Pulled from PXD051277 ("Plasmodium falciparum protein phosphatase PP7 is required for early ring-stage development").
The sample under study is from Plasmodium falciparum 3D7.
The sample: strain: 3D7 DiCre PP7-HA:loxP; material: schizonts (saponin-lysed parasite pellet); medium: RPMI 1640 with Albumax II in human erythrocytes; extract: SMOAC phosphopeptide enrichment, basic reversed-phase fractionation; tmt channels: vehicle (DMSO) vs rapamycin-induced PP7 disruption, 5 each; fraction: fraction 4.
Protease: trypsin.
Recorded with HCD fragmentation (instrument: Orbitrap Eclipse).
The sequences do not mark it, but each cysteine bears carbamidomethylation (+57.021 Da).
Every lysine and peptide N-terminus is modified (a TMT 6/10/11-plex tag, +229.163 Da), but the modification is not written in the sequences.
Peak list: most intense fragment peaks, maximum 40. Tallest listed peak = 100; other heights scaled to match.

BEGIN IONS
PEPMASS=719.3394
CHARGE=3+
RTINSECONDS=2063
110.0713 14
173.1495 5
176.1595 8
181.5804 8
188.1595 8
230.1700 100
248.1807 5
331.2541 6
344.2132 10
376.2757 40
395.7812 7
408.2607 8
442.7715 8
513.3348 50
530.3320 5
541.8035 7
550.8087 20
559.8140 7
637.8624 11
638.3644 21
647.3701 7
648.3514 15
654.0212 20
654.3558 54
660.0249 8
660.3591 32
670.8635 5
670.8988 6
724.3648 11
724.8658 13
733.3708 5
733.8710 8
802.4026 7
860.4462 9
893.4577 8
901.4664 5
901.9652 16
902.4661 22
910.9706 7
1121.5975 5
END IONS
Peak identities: 376.2757 [y1], 513.3348 [y2], 344.2132 [b1], 408.2607 [b3²⁺], 860.4462 [y5-H3PO4], 442.7715 [b4-H3PO4²⁺], 550.8087 [b6-H3PO4²⁺], 110.0713 [imm(H)], 230.1700 [cleaved tag]
Sequences that fit:
#1 NKNS(ph)TDYS(ph)DHK | moderate
#2 NKNST(ph)DYS(ph)DHK | very weak
#3 NKNS(ph)TDY(ph)SDHK | very weak
Source protein: Major facilitator superfamily-related transporter, putative (PF3D7_0614300, C6KSY4)
Location: 445-455